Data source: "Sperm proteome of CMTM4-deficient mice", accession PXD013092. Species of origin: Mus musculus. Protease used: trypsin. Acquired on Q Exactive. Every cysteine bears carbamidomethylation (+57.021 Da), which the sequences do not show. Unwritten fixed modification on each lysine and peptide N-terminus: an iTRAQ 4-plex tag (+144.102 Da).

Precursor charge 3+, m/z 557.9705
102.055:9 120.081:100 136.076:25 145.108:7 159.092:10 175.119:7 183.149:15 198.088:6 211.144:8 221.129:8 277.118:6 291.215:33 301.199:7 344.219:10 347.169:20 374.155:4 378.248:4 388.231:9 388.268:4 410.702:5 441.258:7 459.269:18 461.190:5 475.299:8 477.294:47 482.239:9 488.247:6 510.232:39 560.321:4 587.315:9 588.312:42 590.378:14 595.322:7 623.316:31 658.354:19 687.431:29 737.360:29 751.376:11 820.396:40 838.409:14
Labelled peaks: {"y1 +K": 291.22, "y2 +W": 477.29, "y3 +L": 590.38, "y4 +P": 687.43, "y4²⁺": 344.22, "b2 +GV": 301.20, "b3 +S": 388.23, "b4 +A": 459.27, "b5 +E": 588.31, "b6 +Y": 751.38, "b7 +S": 838.41, "b4-H2O": 441.26, "b7-H2O": 820.40, "int(PL-CO)": 183.15, "int(PL)": 211.14, "imm E": 102.06, "imm F": 120.08, "imm Y": 136.08, "imm W": 159.09, "whole tag": 145.11}
Leading candidate: GVSAEYSFPLWK, probability 0.99
Mods: only the fixed ones | Error: -0.9 ppm | Share of listed intensity explained: 66% | Cleavages seen: 10 of 11 | Source protein: Sorting and assembly machinery component 50 homolog (Samm50, Q8BGH2) | Organism: Mus musculus | Order not fixed by the main ion series: G1-V2